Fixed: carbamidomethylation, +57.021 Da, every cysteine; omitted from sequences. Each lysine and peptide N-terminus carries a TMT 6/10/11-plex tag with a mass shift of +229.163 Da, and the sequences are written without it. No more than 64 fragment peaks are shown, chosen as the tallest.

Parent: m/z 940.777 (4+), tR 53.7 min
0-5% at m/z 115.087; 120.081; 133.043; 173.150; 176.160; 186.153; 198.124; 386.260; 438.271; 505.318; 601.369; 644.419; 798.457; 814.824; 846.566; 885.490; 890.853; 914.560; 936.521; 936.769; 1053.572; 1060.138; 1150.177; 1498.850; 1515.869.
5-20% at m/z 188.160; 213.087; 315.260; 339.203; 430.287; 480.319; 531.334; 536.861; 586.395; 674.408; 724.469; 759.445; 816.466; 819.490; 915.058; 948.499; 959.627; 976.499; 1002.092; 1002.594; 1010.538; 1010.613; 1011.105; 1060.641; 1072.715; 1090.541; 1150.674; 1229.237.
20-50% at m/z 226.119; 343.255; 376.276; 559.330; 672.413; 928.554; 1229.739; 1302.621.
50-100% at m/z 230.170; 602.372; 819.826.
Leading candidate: ISELSGCNPDPQIVPFRGDYLVLKPEK selected as M+1 (very likely)
Elemental formula: C162[13C]12H279N38[15N]3O48S
Backbone bonds with an ion: 18 of 26
Species: Mus musculus
Residues the ladder does not order: P9-D10, P11-I13, P15-D19, Y20-L21
Fragment ions: 230.170 whole tag | 602.372 y3 | 819.826 y17+++ | 1302.621 b10 | 559.330 b3 | 376.276 y1 | 226.119 int. PQ | 343.255 b1 | 1229.739 y17++ M+1 | 672.413 b4 | 339.203 int. PQI | 1090.541 b8 | 1011.105 y13++ M+1 | 315.260 a1 | 1229.237 y17++ | 536.861 y5++ | 759.445 b5 | 724.469 y8++ | 480.319 y4++ | 976.499 b7 | 430.287 b2 | 1002.594 y13-NH3++ M+1 | 959.627 y4 | 213.087 int. PD | 948.499 a7 | 816.466 b6 | 586.395 y6++ | 1060.641 y14++ M+1 | 531.334 a3 | 1002.092 y13-NH3++ | 1010.613 y13++ | 1072.715 y5 | 1060.138 y14++ | 438.271 int. PQIV | 644.419 a4 | 505.318 y2 | 120.081 Imm-F | 133.043 Imm-C(cam) | 798.457 b6-H2O | 198.124 int. PQ-CO

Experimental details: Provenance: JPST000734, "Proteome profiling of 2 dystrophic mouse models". This one is from Mus musculus. Conditions of this sample: strain: C57BL/6 background; material: tibialis anterior muscle; health: mixed: healthy and Duchenne muscular dystrophy models; time: 16 weeks of age; multiplexed genotypes: wild type, mdx, mdx52 (3 mice each); fraction: IEF fraction 64. The digestion used trypsin. Acquisition details: instrument Q Exactive, fragmentation HCD.